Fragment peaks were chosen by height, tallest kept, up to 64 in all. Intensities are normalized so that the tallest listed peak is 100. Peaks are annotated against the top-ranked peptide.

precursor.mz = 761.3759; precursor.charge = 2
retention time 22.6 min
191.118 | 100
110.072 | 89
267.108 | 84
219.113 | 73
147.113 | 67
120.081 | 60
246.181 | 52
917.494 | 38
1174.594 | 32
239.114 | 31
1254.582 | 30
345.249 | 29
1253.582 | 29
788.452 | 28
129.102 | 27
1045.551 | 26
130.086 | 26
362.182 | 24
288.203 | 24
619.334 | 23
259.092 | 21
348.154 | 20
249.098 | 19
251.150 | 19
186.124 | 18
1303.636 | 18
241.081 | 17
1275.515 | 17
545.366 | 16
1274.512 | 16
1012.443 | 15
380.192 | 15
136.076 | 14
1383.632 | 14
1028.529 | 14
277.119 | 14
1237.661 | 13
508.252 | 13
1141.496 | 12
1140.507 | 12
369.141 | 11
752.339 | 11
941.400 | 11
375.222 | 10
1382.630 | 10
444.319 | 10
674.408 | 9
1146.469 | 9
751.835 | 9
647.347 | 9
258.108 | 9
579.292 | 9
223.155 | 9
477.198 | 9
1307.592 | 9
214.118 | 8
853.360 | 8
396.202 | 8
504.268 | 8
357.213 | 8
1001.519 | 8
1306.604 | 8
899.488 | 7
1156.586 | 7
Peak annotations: y(1) +K at 147.113, y(2) +V at 246.181, y(3) +V at 345.249, y(4) +V at 444.319, y(5) +T at 545.366, y(6) +E at 674.408, y(7) +N at 788.452, y(8) +E at 917.494, y(9) +Q at 1045.551, y(10) +E at 1174.594, y(11) +E at 1303.636, b(2) +AF at 219.113, b(3) +E at 348.154, b(4) +E at 477.198, y(1)-H2O at 129.102, y(1)-NH3 at 130.086, y(8)-H2O at 899.488, y(9)-NH3 at 1028.529, y(10)-H2O at 1156.586, y(10)-NH3^2 at 579.292, a(2) at 191.118, int(EE-H2O) at 241.081, int(EQ) at 258.108, int(EE) at 259.092, int(FE) at 277.119, immonium F at 120.081
Leading candidate: AFEEQENETVVVK (very strong)
Modifications: none | Formula: C66H104N16O25 | Matched intensity: 52% | Bond coverage: 11 of 12 | Protein's organism: Homo sapiens

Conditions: organism=Homo sapiens. Conditions of this sample: run type: fraction series; strain: Hep3B; material: cells; health: hepatocellular carcinoma; method: Q Exactive, data-dependent LC-MS/MS; fraction: fraction 16. Frag. method: HCD.